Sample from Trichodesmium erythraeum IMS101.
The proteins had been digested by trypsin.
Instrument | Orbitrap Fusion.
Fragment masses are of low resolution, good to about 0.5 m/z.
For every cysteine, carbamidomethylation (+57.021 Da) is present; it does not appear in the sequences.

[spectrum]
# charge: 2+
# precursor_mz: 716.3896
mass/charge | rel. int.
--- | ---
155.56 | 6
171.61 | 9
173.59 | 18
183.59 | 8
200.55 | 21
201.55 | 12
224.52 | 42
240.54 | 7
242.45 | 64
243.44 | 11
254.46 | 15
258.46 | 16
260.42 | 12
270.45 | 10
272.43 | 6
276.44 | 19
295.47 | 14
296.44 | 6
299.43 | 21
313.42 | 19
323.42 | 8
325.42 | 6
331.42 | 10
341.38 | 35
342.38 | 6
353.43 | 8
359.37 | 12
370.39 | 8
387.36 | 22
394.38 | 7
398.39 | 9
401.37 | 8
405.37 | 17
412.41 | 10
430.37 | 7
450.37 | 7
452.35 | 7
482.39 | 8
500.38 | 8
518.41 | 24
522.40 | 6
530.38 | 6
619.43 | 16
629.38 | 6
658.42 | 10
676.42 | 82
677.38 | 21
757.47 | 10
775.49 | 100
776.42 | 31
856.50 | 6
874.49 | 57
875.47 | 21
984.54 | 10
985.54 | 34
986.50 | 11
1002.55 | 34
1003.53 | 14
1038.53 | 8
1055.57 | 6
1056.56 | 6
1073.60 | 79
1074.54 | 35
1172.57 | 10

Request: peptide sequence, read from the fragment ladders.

With m/z 716.3896 and charge 2+, the precursor has a neutral mass of 1430.765 Da.

From a start of water plus a proton (19.018), the y ions read from the C-terminal end:
y2 276.44: +257.42 = perhaps A + W, or C(+57.02) + P, or E + K/Q, or R + T (order unknown)
y3 405.37: +128.93 = E
y4 518.41: +113.04 = L/I
y5 619.43: +101.02 = T
y6 676.42: +56.99 = G
y7 775.49: +99.07 = V
y8 874.49: +99.00 = V
y9 1002.55: +128.06 = K/Q
y10 1073.60: +71.05 = A
y11 1172.57: +98.97 = V
Final y -> MH+: 259.20 = perhaps C(+57.02) + V, or K/Q + M (order unknown)

For the b series, read from the N-terminus and start from a proton (1.007):
b 260.42: +259.41 = perhaps C(+57.02) + V, or K/Q + M (order unknown)
b 359.37: +98.95 = V
b 430.37: +71.00 = A

These singly charged ions give only part of the sequence: [259.41]VA(K/Q)VVGTLE[257.42]. Read L as L or I.

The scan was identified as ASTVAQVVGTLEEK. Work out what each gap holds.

Gap 259.41 -> AST (259.117)
Gap 257.42 -> EK (257.138)
Peptide mass: 1430.762 Da (calculated).

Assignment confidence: 99%
Fragment matches:
775.49,y7
676.42,y6
1073.60,y10
874.49,y8
1074.54,y10 isotope
341.38,b4-H2O
1002.55,y9
776.42,y7 isotope
518.41,y4
875.47,y8 isotope
677.38,y6 isotope
276.44,y2
405.37,y3
619.43,y5
1003.53,y9 isotope
359.37,b4
260.42,b3
1172.57,y11
757.47,y7-H2O
658.42,y6-H2O
412.41,b5-H2O
984.54,y9-H2O
500.38,y4-H2O
430.37,b5
1056.56,y10-NH3
1055.57,y10-H2O
856.50,y8-H2O
629.38,a7
530.38,a6